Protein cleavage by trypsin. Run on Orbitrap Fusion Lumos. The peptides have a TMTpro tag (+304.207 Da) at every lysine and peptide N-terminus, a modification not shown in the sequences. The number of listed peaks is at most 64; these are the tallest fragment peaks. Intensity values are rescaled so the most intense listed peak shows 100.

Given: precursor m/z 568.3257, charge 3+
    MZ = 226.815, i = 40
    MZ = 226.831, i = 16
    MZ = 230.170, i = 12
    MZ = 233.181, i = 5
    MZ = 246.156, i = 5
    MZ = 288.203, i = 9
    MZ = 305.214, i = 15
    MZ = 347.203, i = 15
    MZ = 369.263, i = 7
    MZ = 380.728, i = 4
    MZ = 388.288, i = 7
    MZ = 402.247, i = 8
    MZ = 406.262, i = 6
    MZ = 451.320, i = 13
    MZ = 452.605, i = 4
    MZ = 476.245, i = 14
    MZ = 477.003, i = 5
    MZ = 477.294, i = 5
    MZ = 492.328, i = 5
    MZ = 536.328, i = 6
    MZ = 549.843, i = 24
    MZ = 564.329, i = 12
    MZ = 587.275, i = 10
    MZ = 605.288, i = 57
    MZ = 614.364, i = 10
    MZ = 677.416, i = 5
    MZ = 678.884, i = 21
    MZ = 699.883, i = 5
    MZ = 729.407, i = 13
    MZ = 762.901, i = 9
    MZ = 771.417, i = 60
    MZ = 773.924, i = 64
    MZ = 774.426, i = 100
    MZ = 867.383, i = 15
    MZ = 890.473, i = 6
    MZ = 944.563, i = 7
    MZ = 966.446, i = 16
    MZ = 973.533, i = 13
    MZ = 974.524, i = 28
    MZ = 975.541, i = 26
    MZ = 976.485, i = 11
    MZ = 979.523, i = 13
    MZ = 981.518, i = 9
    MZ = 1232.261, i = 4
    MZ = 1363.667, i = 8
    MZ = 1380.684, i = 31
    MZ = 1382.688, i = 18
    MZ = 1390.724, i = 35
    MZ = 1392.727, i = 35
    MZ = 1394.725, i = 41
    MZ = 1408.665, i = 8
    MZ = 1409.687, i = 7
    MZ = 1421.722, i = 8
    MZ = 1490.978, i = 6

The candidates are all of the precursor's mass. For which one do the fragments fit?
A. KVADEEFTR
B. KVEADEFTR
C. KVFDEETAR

Chosen: C (KVFDEETAR).

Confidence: 0.99
Peak labels: {"y2": 246.156, "cleaved tag": 305.214, "y3": 347.203, "b1^2": 369.263, "y4": 476.245, "b3^2": 492.328, "b4^2": 549.843, "y5-H2O": 587.275, "y5": 605.288, "b5^2": 614.364, "b6^2": 678.884, "b7^2": 729.407, "y7": 867.383, "y8": 966.446}